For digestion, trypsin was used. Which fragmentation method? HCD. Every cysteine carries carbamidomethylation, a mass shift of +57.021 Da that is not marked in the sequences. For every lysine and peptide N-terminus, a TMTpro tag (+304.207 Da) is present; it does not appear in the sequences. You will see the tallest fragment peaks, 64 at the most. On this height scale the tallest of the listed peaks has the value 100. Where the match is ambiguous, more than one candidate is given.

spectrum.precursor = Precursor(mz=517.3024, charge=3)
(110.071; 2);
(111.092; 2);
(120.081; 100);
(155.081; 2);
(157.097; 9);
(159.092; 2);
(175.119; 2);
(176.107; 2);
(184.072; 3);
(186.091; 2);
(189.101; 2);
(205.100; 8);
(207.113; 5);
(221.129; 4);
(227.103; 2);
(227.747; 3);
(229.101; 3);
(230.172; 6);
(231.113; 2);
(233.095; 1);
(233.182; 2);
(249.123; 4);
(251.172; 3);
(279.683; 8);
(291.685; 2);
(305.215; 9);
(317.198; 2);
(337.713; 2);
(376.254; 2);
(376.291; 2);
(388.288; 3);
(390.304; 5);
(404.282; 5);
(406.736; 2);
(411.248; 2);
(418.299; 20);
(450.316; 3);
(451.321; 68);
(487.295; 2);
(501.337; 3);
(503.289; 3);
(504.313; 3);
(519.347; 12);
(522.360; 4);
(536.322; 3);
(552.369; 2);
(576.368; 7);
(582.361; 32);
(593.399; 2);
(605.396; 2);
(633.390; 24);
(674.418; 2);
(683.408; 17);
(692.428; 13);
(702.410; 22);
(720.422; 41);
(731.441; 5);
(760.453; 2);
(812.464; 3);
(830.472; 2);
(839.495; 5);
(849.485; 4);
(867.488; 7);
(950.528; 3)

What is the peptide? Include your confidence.
- LTGGSFTMK [99%]

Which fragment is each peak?
120.081  Imm-F
451.321  y1
720.422  b5
582.361  y2
633.390  b4
702.410  b5-H2O
418.299  b1
683.408  y3
692.428  a5
519.347  b2
305.215  intact tag
205.100  int TM-CO
576.368  b3
867.488  b6
839.495  a6
390.304  a1
221.129  int FT-CO
849.485  b6-H2O
249.123  int FT
950.528  b7-H2O
812.464  y4-H2O
501.337  b2-H2O
231.113  int FT-H2O
605.396  a4
406.736  y4-H2O++
291.685  y2++
830.472  y4
233.095  int TM

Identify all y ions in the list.
y1, y2, y3 and y4.

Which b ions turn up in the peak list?
b1, b2, b3, b4, b5 and b6.

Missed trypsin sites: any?
No, none.

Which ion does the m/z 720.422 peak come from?
It is b5 at m/z 720.422: the first 5 residues (LTGGS), charge 1+.